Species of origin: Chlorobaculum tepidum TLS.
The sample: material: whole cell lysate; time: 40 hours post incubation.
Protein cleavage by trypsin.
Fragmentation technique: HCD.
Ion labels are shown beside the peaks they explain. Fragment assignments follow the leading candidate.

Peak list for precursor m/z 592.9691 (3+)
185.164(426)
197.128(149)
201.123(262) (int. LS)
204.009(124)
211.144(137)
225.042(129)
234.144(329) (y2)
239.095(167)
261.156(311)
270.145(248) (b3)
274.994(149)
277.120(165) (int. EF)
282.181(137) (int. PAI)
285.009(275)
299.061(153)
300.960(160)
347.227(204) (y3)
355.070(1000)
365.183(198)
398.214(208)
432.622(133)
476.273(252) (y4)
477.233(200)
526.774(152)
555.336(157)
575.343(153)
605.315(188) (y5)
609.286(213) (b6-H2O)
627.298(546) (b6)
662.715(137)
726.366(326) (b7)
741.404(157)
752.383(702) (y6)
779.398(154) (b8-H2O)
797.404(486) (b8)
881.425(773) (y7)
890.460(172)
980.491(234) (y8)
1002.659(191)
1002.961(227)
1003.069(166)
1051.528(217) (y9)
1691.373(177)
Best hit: TPAIDEVAVEFEELSK
Assignment confidence: almost certain
Modified residues: none; Precursor error: +1.4 ppm; Intensity explained: 49%; Bond coverage: 10 of 15; Species: Chlorobaculum tepidum; Measured neutral mass: 1775.885 Da; Residues whose order the peaks leave open: T1-A3, I4-E6, S15-K16